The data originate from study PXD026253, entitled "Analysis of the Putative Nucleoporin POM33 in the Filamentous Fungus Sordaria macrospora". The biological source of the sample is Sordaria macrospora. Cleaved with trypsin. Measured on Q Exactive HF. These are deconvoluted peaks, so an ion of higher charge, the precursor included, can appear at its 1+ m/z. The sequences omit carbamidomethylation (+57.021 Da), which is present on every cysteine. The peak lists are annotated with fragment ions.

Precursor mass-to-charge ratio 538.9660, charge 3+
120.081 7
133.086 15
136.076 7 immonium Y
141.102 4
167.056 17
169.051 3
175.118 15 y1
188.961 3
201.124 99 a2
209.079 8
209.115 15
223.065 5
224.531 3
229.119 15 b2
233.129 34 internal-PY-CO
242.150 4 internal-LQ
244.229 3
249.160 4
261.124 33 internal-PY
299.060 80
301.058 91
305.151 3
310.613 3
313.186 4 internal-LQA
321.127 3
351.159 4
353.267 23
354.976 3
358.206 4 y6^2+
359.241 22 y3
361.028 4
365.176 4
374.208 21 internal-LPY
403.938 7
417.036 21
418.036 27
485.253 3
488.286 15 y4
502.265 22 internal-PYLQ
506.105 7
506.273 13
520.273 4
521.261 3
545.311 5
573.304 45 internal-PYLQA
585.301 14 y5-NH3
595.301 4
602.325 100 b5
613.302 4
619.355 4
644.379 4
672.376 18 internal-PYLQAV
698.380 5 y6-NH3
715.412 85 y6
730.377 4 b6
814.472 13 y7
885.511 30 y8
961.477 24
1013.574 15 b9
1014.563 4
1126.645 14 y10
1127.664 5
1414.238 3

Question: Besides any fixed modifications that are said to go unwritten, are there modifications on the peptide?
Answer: No, none.

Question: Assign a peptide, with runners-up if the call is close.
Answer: DLPYLQAVINEALR (99%)

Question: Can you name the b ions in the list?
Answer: b2, b5, b6 and b9.

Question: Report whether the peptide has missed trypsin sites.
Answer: No.